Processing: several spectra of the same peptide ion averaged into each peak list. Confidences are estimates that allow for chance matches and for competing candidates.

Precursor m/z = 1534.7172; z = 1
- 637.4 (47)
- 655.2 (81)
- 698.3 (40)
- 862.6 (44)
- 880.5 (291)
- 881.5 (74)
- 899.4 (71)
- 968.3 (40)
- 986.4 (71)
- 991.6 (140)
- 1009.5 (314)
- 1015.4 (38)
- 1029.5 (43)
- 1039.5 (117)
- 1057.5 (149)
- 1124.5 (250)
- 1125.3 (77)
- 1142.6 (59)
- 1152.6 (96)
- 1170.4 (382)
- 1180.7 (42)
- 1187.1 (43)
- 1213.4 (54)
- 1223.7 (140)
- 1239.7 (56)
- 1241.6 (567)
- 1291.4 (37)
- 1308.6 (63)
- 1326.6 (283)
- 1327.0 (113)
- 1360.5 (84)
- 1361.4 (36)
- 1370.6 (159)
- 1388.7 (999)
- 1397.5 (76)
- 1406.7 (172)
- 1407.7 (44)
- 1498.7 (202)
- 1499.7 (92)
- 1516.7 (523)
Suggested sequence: HASDDEPFSALAFK
Confidence in the match: high, 99%
Modifications: none
Matched intensity: 75%
Bond coverage: 10 of 13
From protein: Elongation factor G (fusA, P0A6M8)
Taxon: Escherichia coli
Order not fixed by the main ion series: H1-A2, S3-D4, P7-F8
Fragment ions: 655.2 b6; 880.5 y8; 881.5 y8 M+1; 899.4 b8; 968.3 b9-H2O; 986.4 b9; 991.6 y9-H2O; 1009.5 y9; 1039.5 b10-H2O; 1057.5 b10; 1124.5 y10; 1125.3 y10 M+1; 1152.6 b11-H2O; 1170.4 b11; 1241.6 b12; 1326.6 y12; 1370.6 b13-H2O; 1388.7 b13; 1516.7 p-H2O

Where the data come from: The sample was taken from Escherichia coli. Fragmentation was done with CID. The fragment scans are low resolution (about ±0.5 m/z).